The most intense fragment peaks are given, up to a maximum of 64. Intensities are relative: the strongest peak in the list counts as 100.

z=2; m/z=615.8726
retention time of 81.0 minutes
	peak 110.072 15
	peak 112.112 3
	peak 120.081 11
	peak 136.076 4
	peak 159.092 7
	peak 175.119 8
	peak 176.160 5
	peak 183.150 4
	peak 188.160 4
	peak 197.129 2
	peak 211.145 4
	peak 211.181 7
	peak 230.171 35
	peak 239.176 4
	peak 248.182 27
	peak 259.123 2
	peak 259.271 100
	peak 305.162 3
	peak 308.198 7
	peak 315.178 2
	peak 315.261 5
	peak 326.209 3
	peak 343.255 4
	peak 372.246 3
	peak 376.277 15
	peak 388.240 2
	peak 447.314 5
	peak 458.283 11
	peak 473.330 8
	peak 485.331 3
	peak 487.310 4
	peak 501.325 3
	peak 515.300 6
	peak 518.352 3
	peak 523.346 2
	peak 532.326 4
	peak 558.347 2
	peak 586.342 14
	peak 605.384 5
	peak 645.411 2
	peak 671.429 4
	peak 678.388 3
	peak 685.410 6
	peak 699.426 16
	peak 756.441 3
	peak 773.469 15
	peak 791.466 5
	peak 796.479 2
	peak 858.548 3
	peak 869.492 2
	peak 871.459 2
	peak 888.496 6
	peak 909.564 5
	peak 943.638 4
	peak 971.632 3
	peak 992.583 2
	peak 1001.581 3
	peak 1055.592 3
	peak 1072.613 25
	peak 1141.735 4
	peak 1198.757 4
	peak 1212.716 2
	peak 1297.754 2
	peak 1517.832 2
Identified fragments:
- 230.17: cleaved tag
- 699.43: b4
- 773.47: y6
- 586.34: b3
- 120.08: immonium F
- 458.28: b2
- 175.12: y1
- 888.50: y7
- 515.30: y4-NH3
- 909.56: b6
- 315.26: a1
- 532.33: y4
- 343.26: b1
- 671.43: a4
- 305.16: y2-NH3
- 756.44: y6-NH3
- 796.48: b5
- 558.35: a3
- 645.41: y5
Rank 1: (tmt)-IDQLPLFR, 0.99
Elemental formula: C55[13C]4H96N13[15N]O14
Mass error: -2.3 ppm
Bond coverage: 7 of 7
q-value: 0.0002
Source protein: Surfactin synthase subunit 1 (srfAA, P27206)
Residues: 2200-2207

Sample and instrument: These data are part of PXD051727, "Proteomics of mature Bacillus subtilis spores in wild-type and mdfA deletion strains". The biological material was derived from Bacillus subtilis PY79. Sample details: strain: PY79; material: mature spores; extract: high pH reversed-phase peptide fraction; fraction: 7. The digest was prepared with trypsin. The instrument was Orbitrap Fusion.